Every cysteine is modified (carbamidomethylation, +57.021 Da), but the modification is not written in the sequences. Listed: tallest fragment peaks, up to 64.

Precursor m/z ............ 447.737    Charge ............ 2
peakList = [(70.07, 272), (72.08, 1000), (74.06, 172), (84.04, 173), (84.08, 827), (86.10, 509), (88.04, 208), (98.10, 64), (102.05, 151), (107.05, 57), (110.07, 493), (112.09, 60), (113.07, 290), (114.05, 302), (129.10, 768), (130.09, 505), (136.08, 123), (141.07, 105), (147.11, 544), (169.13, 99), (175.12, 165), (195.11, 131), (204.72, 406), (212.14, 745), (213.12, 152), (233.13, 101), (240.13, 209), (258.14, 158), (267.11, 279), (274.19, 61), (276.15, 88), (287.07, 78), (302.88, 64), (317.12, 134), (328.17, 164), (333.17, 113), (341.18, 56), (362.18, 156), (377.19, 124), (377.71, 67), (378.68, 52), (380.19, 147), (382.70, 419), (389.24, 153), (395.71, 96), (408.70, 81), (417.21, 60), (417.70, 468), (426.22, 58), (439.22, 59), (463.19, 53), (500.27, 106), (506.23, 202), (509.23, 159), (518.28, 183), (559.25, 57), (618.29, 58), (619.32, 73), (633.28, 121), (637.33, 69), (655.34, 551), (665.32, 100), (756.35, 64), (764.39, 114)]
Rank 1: [+26.0157]-NVHELEK [0.90]
Modifications: an acetaldehyde adduct on the N-terminus | Monoisotopic mass: 893.4607 Da | Bond coverage: 6 of 6
Annotation: 147.11: y1+ | 276.15: y2+ | 389.24: y3+ | 518.28: y4+ | 655.34: y5+ | 328.17: y5++ | 377.71: y6++ | 141.07: b1+ | 240.13: b2+ | 377.19: b3+ | 506.23: b4+ | 619.32: b5+ | 129.10: y1-H2O+ | 130.09: y1-NH3+ | 258.14: y2-H2O+ | 500.27: y4-H2O+ | 637.33: y5-H2O+ | 113.07: a1+ | 212.14: a2+ | 439.22: precursor-NH3++ | 267.11: int(HE) | 362.18: int(HEL-H2O) | 380.19: int(HEL) | 509.23: int(HELE) | 72.08: immonium V | 84.04: immonium E-H2O | 84.08: immonium K-NH3 | 86.10: immonium L/I | 102.05: immonium E | 110.07: immonium H

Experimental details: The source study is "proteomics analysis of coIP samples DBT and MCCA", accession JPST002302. The sample material stems from Mus musculus. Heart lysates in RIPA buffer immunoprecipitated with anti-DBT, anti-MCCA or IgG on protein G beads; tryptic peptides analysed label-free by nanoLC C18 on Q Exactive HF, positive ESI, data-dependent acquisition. Sample details: treatment: anti-MCCA antibody pull-down. Proteins were cut into peptides with trypsin. The data were collected using HCD fragmentation.